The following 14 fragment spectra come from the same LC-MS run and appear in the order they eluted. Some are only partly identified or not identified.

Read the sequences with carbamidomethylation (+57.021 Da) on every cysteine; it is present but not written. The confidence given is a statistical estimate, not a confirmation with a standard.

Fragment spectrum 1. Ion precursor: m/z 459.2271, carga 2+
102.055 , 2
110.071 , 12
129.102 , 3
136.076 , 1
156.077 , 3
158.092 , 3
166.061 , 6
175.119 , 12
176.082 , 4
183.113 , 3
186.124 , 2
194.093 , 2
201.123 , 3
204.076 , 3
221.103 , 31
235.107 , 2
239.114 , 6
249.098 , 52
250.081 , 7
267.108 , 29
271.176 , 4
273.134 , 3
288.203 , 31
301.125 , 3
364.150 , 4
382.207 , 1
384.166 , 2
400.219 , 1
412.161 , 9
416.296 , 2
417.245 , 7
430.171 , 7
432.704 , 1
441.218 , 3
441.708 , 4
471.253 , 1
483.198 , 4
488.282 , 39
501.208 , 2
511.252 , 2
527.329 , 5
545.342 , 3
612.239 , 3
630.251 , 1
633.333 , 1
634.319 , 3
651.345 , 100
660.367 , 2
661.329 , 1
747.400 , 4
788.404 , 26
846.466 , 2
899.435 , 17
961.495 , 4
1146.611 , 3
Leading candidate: EHYAELR
Chance of being right: 99%
Share of listed intensity explained: 74% | Measured neutral mass: 916.440 Da
Assigned peaks: y1 +R (175.119), y2 +L (288.203), y3 +E (417.245), y4 +A (488.282), y5 +Y (651.345), y6 +H (788.404), b2 +EH (267.108), b3 +Y (430.171), b4 +A (501.208), b5 +E (630.251), y1-17 (158.092), y2-17 (271.176), y3-17 (400.219), y4-17 (471.253), y5-18 (633.333), y5-17 (634.319), b2-18 (249.098), b3-18 (412.161), b4-18 (483.198), b5-18 (612.239), a1 (102.055), a2 (239.114), YA internal (235.107), YAE internal (364.150), immonium H (110.071), immonium Y (136.076)

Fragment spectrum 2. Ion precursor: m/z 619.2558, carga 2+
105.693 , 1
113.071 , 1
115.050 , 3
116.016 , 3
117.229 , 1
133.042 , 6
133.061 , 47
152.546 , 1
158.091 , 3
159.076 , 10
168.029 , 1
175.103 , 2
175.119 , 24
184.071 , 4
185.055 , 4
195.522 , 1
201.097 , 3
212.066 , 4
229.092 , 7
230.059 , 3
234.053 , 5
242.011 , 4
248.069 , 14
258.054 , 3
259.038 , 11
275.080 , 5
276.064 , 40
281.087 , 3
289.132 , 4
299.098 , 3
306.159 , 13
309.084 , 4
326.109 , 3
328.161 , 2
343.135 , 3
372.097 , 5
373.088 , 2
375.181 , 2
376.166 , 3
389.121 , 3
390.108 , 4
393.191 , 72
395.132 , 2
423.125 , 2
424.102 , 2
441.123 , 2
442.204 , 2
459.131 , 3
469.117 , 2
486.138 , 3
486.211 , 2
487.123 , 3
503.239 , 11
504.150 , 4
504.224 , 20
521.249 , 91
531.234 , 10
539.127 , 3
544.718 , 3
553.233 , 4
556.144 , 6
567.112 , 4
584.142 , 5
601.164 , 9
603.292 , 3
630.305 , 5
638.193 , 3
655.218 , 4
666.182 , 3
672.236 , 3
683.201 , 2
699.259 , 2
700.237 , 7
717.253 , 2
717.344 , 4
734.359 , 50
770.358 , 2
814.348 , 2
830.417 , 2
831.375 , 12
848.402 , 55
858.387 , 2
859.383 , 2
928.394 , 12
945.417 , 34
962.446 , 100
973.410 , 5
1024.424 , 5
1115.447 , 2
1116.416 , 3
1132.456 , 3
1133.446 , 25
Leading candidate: DCNNNVQSMR
Chance of being right: 99%
Share of listed intensity explained: 71% | Measured neutral mass: 1236.497 Da
Assigned peaks: y1 +R (175.119), y2 +M (306.159), y3 +S (393.191), y4 +Q (521.249), y6 +NV (734.359), y7 +N (848.402), y8 +N (962.446), b2 +DC (276.064), b3 +N (390.108), b4 +N (504.150), b6 +NV (717.253), y1-17 (158.091), y2-17 (289.132), y3-18 (375.181), y3-17 (376.166), y4-18 (503.239), y4-17 (504.224), y5-17 (603.292), y7-17 (831.375), y8-17 (945.417), y9-17(2+) (553.233), b2-18 (258.054), b3-18 (372.097), b4-18 (486.138), b4-17 (487.123), b5-17 (601.164), b6-17 (700.237), a2 (248.069), NN-28 internal (201.097), NN internal (229.092), CN internal (275.080), NNV internal (328.161), NNN internal (343.135), CNN internal (389.121), NNNV internal (442.204), immonium C(cam) (133.042)

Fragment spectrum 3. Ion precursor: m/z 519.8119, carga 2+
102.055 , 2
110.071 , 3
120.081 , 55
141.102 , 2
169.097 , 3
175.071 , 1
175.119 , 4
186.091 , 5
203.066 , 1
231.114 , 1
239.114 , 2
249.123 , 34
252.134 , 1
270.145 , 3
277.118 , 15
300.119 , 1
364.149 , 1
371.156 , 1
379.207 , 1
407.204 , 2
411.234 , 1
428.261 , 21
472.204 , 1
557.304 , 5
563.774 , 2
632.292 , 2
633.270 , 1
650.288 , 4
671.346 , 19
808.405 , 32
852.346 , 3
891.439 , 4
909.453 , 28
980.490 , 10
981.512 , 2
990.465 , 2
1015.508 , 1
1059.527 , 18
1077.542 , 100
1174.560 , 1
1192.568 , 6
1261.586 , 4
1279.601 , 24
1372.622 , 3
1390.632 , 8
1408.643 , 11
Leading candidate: no confident match
Measured neutral mass: 1037.609 Da

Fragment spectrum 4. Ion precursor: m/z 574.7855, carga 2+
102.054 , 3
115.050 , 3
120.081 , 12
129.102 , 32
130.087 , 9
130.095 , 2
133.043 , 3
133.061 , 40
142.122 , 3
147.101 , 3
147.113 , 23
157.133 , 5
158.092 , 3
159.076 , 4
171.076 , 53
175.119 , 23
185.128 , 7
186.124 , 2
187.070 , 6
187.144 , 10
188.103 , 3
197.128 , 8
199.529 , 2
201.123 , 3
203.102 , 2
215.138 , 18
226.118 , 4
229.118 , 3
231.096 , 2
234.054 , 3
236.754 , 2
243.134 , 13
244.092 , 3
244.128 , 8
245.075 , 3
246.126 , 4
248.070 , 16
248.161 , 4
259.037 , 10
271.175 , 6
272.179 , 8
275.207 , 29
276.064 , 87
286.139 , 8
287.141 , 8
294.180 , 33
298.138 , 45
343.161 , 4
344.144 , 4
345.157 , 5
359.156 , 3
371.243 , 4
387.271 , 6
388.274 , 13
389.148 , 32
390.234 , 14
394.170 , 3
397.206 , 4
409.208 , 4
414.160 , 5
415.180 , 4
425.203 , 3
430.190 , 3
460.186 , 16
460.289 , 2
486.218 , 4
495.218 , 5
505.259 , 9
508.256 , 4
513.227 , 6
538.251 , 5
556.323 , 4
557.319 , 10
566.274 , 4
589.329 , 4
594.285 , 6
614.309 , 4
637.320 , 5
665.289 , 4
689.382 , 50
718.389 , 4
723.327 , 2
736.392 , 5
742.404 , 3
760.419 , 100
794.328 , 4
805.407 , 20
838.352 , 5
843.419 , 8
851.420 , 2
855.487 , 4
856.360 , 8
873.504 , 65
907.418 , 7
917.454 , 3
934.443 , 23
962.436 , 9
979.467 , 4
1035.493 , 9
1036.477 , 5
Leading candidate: unassigned
Measured neutral mass: 1147.556 Da

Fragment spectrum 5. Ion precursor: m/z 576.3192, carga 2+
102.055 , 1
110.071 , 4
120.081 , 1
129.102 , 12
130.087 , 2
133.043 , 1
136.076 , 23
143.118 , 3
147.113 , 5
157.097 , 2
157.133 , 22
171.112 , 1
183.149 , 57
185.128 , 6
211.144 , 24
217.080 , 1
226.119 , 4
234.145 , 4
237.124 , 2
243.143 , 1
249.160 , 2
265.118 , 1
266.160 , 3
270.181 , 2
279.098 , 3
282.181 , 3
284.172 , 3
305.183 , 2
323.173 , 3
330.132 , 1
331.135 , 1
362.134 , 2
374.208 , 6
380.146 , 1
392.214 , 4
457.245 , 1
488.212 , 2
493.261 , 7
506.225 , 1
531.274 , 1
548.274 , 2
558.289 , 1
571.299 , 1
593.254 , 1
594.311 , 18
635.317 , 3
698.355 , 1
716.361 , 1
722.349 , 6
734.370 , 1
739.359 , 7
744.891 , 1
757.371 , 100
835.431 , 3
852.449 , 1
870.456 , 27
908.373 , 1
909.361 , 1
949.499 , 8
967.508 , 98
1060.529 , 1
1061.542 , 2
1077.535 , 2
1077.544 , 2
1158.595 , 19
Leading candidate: ALPIYTTSASK
Chance of being right: 99%
Share of listed intensity explained: 82% | Measured neutral mass: 1150.624 Da
Assigned peaks: y1 +K (147.113), y2 +S (234.145), y3 +A (305.183), y4 +S (392.214), y5 +T (493.261), y6 +T (594.311), y7 +Y (757.371), y8 +I (870.456), y9 +P (967.508), b2 +AL (185.128), b3 +P (282.181), y1-18 (129.102), y1-17 (130.087), y7-18 (739.359), y8-18 (852.449), y9-18 (949.499), a2 (157.133), LP-28 internal (183.149), LP internal (211.144), YT-28 internal (237.124), YT internal (265.118), PIY internal (374.208), immonium Y (136.076)

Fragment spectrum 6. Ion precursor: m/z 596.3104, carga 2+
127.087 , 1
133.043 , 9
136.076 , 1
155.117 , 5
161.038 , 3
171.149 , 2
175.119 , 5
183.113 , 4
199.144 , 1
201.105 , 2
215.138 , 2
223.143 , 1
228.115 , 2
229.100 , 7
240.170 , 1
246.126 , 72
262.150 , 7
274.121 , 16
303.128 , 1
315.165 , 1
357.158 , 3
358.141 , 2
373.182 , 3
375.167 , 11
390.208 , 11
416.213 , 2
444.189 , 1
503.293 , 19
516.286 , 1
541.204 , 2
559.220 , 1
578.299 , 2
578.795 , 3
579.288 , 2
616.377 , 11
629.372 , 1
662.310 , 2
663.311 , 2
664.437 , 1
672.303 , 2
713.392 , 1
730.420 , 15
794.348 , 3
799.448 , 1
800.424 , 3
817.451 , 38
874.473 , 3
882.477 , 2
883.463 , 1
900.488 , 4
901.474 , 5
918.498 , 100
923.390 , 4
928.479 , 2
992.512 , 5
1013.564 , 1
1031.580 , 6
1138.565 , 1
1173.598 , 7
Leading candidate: CLTSNLLQSR
Chance of being right: 99%
Share of listed intensity explained: 82% | Measured neutral mass: 1190.606 Da
Assigned peaks: y1 +R (175.119), y2 +S (262.150), y3 +Q (390.208), y4 +L (503.293), y5 +L (616.377), y6 +N (730.420), y7 +S (817.451), y8 +T (918.498), y9 +L (1031.580), b2 +CL (274.121), b3 +T (375.167), y3-17 (373.182), y6-17 (713.392), y7-18 (799.448), y7-17 (800.424), y8-18 (900.488), y8-17 (901.474), y9-18 (1013.564), b3-18 (357.158), b4-18 (444.189), b5-17 (559.220), b6-17 (672.303), a1 (133.043), a2 (246.126), LT internal (215.138), TSN internal (303.128), SNL internal (315.165), LTSN internal (416.213)

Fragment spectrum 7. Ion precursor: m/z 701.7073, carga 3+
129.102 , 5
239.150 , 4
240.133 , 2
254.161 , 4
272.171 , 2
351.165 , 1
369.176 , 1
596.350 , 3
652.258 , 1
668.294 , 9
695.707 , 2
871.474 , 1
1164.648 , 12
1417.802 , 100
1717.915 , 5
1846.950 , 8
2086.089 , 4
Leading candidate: QKENADPRPPVQFPNLPR
Chance of being right: 90%
Share of listed intensity explained: 93% | Measured neutral mass: 2102.100 Da
Assigned peaks: y2 +PR (272.171), y5 +PNL (596.350), y7 +QF (871.474), y10 +PPV (1164.648), y12 +PR (1417.802), y15 +NAD (1717.915), y16 +E (1846.950), y2-18 (254.161), b2-18 (239.150), b2-17 (240.133), b3-17 (369.176), b6-18 (668.294), precursor-18(3+) (695.707)

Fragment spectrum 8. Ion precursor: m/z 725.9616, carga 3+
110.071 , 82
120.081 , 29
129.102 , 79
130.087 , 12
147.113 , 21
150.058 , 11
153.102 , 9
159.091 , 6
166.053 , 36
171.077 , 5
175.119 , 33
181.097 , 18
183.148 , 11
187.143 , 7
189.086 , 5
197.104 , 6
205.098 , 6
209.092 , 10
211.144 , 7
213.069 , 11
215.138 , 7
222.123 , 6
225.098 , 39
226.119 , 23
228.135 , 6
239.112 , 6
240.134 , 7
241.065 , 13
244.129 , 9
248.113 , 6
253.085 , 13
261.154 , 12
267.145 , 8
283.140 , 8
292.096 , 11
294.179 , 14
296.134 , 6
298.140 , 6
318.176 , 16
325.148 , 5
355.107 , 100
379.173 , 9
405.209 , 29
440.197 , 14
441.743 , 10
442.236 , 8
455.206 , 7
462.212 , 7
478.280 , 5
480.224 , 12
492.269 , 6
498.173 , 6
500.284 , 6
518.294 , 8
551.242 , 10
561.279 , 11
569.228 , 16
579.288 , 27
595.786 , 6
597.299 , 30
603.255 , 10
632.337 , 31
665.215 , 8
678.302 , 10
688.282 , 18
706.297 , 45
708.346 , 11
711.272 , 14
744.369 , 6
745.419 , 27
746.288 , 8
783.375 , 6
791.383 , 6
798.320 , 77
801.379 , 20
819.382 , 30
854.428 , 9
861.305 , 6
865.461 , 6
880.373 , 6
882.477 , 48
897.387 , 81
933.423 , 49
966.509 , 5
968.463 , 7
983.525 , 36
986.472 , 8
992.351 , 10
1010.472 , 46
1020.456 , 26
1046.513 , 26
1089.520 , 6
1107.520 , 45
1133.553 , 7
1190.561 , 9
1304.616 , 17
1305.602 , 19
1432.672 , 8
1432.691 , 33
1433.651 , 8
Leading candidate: no confident match
Measured neutral mass: 2174.863 Da

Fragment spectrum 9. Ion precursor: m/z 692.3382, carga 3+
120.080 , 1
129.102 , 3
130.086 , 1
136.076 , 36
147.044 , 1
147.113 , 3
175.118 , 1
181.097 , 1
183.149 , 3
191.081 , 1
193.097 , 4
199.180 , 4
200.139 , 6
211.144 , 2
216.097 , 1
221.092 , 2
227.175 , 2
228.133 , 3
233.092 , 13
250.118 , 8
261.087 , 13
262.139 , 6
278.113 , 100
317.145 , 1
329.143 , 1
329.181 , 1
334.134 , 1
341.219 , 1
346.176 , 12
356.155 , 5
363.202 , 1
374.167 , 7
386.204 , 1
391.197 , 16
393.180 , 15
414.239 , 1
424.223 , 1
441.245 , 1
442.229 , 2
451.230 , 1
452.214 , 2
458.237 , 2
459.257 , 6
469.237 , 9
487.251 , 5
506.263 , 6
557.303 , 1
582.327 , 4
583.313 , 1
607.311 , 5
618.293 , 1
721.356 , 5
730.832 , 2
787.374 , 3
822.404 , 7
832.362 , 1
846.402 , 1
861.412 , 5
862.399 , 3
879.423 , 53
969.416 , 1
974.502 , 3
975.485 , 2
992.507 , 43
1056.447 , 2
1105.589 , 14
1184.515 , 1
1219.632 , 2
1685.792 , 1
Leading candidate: GYAPLLYLQSHCDVPADR
Chance of being right: 90%
Share of listed intensity explained: 12% | Measured neutral mass: 2073.993 Da
Assigned peaks: y1 +R (175.118), y3(2+) +AD (181.097), y4 +P (458.237), y5 +V (557.303), y7 +CD (832.362), y8 +H (969.416), y9 +S (1056.447), y10 +Q (1184.515), y12(2+) +YL (730.832), y13(2+) +L (787.374), b2 +GY (221.092), a2 (193.097), immonium Y (136.076)

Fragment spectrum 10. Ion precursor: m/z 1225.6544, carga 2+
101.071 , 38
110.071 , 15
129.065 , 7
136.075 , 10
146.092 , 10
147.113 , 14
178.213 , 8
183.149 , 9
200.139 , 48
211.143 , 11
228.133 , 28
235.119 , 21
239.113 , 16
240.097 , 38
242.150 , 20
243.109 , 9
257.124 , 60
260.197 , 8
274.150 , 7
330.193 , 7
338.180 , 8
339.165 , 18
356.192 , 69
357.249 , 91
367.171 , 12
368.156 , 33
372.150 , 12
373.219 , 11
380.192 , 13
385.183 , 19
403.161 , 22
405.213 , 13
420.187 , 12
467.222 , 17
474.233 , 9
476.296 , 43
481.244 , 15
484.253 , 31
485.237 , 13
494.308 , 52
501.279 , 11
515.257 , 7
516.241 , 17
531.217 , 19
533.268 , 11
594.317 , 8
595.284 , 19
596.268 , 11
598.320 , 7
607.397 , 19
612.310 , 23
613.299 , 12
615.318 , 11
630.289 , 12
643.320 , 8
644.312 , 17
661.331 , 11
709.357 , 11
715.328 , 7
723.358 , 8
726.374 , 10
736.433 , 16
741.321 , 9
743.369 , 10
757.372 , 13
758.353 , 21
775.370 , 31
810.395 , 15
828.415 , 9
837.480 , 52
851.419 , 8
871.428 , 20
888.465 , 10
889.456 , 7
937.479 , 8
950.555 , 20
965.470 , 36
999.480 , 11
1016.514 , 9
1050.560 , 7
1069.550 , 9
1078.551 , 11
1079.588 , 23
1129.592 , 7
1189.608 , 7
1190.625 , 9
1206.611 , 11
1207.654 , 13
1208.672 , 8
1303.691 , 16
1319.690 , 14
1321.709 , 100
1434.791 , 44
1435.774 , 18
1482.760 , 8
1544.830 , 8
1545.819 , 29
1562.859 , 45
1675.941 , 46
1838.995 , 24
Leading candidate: NLQQQYLQINQEITELHPLK
Chance of being right: 99%
Share of listed intensity explained: 68% | Measured neutral mass: 2449.294 Da
Assigned peaks: y1 +K (147.113), y2 +L (260.197), y3 +P (357.249), y4 +H (494.308), y5 +L (607.397), y6 +E (736.433), y7 +T (837.480), y8 +I (950.555), y10 +QE (1207.654), y11 +N (1321.709), y12 +I (1434.791), y13 +Q (1562.859), y14 +L (1675.941), y15 +Y (1838.995), b2 +NL (228.133), b3 +Q (356.192), b4 +Q (484.253), b5 +Q (612.310), b6 +Y (775.370), b7 +L (888.465), b8 +Q (1016.514), b9 +I (1129.592), y4-18 (476.296), y10-17 (1190.625), y11-18 (1303.691), y13-18 (1544.830), y13-17 (1545.819), b3-18 (338.180), b3-17 (339.165), b4-17 (467.222), b5-17 (595.284), b6-17 (758.353), b7-17 (871.428), b8-17 (999.480), a2 (200.139), PL-28 internal (183.149), PL internal (211.143), HP internal (235.119), LQ internal (242.150), NQ internal (243.109), QQ internal (257.124), NQE internal (372.150), ELH internal (380.192), QQQ internal (385.183), QYL internal (405.213), QQY internal (420.187), INQE internal (485.237), QQYL internal (533.268), immonium Q (101.071), immonium H (110.071), immonium Y (136.075)

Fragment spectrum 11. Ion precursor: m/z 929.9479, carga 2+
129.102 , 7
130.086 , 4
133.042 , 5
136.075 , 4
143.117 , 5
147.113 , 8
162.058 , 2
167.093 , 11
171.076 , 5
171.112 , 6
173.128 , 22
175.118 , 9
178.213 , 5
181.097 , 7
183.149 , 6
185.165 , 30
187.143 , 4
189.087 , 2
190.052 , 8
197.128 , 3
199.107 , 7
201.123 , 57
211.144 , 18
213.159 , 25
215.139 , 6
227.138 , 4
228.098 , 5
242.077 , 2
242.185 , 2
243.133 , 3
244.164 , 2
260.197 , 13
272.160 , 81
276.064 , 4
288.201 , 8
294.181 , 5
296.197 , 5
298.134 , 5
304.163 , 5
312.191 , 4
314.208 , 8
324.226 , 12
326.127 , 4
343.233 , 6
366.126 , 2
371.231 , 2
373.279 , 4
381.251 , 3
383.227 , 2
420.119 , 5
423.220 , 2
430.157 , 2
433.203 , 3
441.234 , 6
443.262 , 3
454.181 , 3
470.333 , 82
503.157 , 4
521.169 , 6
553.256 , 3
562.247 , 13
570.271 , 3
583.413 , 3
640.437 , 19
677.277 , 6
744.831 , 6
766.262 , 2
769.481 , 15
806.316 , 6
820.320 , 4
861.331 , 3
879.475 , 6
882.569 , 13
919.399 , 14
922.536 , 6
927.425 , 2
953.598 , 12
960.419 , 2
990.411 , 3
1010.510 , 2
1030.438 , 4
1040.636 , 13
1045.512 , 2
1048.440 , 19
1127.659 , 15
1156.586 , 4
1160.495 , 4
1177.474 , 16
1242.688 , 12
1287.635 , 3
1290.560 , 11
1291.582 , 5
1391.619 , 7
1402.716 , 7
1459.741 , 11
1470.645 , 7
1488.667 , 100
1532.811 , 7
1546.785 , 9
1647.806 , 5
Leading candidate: SLAVPTIEELEDEEER
Chance of being right: 99%
Share of listed intensity explained: 47% | Measured neutral mass: 1857.881 Da
Assigned peaks: y1 +R (175.118), y2 +E (304.163), y3 +E (433.203), y4 +E (562.247), y5 +D (677.277), y6 +E (806.316), y7 +L (919.399), y8 +E (1048.440), y9 +E (1177.474), y10 +I (1290.560), y11 +T (1391.619), y12 +P (1488.667), y12(2+) (744.831), b2 +SL (201.123), b3 +A (272.160), b4 +V (371.231), y8-18 (1030.438), y12-18 (1470.645), a2 (173.128), a3 (244.164), a4 (343.233), AV-28 internal (143.117), AV internal (171.112), PT-18 internal (181.097), TI-28 internal (187.143), VP internal (197.128), PT internal (199.107), TI internal (215.139), IE internal (243.133), PTI-18 internal (294.181), PTI internal (312.191), LAVP internal (381.251), PTIE internal (441.234)

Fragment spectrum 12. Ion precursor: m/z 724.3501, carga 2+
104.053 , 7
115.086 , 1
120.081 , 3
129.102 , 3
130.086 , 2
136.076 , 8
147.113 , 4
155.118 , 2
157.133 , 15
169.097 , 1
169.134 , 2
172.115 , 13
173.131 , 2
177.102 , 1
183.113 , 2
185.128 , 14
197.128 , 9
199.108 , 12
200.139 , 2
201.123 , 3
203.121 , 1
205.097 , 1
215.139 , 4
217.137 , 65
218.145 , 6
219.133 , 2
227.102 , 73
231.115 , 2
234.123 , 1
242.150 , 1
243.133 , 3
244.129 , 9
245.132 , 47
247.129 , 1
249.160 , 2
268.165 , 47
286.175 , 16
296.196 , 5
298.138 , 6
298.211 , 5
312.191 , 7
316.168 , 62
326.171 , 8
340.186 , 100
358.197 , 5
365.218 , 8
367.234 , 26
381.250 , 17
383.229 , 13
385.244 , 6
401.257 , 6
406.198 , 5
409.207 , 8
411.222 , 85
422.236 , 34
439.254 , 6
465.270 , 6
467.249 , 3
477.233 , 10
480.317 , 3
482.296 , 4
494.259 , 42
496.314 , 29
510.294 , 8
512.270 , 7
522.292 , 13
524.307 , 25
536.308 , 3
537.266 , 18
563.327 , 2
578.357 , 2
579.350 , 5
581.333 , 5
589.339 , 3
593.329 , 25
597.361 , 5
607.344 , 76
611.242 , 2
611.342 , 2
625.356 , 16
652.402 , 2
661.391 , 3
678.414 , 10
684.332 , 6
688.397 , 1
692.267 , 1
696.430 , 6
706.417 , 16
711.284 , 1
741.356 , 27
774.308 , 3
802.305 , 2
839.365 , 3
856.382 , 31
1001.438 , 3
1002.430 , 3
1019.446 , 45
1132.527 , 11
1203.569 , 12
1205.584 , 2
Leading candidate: MLAIYDGFDGFAK
Chance of being right: 99%
Share of listed intensity explained: 31% | Measured neutral mass: 1446.686 Da
Assigned peaks: y1 +K (147.113), y3 +FA (365.218), y4 +G (422.236), y5 +D (537.266), y6 +F (684.332), y7 +G (741.356), y8 +D (856.382), y9 +Y (1019.446), y10 +I (1132.527), y11 +A (1203.569), b2 +ML (245.132), b3 +A (316.168), y1-18 (129.102), y1-17 (130.086), y2-18 (200.139), y2-17 (201.123), y9-18 (1001.438), a2 (217.137), LAI internal (298.211), immonium M (104.053), immonium F (120.081), immonium Y (136.076)

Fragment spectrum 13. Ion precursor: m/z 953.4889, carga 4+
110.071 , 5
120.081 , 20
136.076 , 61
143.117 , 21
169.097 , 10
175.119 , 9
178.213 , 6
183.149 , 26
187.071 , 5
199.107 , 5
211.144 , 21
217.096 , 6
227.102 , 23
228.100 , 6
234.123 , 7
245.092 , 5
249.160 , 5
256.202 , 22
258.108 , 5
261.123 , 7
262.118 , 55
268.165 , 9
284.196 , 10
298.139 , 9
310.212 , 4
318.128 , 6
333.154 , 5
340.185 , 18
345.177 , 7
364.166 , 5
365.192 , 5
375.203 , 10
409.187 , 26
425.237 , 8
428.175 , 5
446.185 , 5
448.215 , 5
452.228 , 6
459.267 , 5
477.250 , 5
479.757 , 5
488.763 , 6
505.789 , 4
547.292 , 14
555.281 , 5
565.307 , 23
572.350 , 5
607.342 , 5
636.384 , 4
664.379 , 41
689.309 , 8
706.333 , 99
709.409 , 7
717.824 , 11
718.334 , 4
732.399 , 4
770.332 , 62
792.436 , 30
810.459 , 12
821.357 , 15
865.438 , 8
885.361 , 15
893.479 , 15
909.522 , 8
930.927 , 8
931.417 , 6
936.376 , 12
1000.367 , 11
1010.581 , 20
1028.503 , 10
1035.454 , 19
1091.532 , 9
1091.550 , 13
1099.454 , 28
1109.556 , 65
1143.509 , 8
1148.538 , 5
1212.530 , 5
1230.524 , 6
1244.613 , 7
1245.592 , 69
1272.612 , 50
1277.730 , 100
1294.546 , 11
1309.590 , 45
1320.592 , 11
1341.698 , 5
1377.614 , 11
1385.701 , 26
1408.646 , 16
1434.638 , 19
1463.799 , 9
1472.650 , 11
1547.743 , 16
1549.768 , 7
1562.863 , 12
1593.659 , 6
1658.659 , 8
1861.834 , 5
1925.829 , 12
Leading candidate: no peptide assigned
Measured neutral mass: 3809.926 Da

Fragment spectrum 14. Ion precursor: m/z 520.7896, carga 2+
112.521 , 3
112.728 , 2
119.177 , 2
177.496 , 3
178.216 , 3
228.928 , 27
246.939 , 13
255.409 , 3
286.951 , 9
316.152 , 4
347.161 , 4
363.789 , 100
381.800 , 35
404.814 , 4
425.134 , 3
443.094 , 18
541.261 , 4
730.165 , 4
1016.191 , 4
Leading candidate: none found
Measured neutral mass: 1039.565 Da

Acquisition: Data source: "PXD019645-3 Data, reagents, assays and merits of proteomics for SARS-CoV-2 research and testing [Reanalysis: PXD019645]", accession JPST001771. The sample: material: cells. Proteins were subjected to digestion with trypsin. For these measurements the instrument was Orbitrap Fusion Lumos.